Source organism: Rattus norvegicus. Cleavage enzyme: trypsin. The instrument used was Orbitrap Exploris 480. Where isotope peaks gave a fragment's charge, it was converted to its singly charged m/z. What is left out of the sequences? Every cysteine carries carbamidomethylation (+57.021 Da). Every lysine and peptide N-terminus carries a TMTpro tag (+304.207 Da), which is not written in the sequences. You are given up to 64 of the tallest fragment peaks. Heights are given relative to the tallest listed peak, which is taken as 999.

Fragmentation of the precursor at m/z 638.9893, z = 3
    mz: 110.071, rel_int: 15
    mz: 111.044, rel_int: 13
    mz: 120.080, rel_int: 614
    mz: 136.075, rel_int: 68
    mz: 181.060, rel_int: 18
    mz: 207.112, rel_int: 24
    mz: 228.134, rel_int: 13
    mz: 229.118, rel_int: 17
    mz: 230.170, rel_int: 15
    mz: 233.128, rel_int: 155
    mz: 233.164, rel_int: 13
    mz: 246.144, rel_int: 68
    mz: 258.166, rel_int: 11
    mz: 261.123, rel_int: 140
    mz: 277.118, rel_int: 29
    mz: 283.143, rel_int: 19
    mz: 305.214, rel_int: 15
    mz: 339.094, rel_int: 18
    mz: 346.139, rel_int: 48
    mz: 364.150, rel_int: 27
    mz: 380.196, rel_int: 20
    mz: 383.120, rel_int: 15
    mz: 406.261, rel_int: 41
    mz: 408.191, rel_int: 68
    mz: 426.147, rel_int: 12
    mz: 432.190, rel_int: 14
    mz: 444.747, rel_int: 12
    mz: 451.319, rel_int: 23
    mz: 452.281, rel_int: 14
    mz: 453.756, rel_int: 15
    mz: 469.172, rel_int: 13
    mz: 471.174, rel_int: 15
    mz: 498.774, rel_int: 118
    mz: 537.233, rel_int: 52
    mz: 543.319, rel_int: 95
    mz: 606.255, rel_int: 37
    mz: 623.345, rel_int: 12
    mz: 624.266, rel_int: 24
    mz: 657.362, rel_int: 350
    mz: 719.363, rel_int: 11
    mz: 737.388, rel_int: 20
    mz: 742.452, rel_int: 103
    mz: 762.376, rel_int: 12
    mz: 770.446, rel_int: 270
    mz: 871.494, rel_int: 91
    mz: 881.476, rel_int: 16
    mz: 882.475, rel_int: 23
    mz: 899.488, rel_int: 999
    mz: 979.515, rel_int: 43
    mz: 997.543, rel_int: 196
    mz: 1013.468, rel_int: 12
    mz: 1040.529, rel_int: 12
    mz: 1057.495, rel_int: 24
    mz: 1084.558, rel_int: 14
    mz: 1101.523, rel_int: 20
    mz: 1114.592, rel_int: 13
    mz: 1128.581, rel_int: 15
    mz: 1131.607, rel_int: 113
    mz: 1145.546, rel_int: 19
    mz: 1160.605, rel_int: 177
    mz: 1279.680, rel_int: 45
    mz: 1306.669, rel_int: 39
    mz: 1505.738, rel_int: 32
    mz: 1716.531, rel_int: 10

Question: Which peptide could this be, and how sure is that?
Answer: THNLEPYFESFIN, probability 0.99

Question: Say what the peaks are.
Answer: 899.488: b5; 120.080: imm. F; 657.362: b3; 770.446: b4; 233.128: int PY-28; 261.123: int PY; 498.774: b6^2+; 742.452: a4; 543.319: b2; 871.494: a5; 136.075: imm. Y; 408.191: int PYF; 246.144: y2; 537.233: int EPYF; 346.139: int FES-18; 979.515: b6-17; 406.261: b1; 1306.669: b8; 277.118: int FE; 364.150: int FES; 624.266: int PYFES; 229.118: y2-17; 881.476: b5-18; 110.071: imm. H; 305.214: whole tag; 228.134: y2-18

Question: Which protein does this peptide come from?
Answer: Keratin, type II cytoskeletal 1 (KRT1, P04264, Homo sapiens), residues 224 to 236.

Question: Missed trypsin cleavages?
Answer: No, none.

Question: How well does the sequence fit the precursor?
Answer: Theoretical m/z = 638.9901, thus error = -1.2 ppm.

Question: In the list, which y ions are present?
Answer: y2.